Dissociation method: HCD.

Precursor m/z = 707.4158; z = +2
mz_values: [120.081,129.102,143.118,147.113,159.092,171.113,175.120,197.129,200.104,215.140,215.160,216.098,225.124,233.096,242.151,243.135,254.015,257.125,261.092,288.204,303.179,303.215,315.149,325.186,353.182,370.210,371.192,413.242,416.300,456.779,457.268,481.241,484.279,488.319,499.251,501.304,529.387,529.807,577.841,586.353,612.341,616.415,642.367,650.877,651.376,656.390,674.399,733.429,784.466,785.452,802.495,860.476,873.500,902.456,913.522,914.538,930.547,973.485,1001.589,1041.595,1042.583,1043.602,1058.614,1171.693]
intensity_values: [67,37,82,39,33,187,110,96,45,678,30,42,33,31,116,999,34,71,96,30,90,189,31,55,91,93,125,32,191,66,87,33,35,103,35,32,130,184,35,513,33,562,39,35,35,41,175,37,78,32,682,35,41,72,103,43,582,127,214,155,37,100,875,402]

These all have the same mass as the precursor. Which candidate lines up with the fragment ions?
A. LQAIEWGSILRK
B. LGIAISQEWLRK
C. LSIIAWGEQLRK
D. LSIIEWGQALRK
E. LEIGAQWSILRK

Option E. b and y ions matched to peaks: 7 for A, 5 for B, 4 for C, 4 for D and 18 for E.

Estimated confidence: 99%
Assignments:
  147.113 y1
  303.215 y2
  416.300 y3
  529.387 y4
  616.415 y5
  802.495 y6
  930.547 y7
  1001.589 y8
  501.304 y8++
  1058.614 y9
  529.807 y9++
  1171.693 y10
  586.353 y10++
  650.877 y11++
  243.135 b2
  413.242 b4
  484.279 b5
  612.341 b6
  129.102 y1-H2O
  913.522 y7-NH3
  456.779 y7-H2O++
  457.268 y7-NH3++
  1041.595 y9-NH3
  577.841 y10-NH3++
  642.367 y11-NH3++
  225.124 b2-H2O
  215.140 a2
  143.118 int(IG-CO)
  171.113 int(IG)
  200.104 int(AQ)
  242.151 int(IGA)
  257.125 int(GAQ)
  315.149 int(QW)
  370.210 int(IGAQ)
  371.192 int(EIGA)
  159.092 W immonium
  651.376 y11++ iso1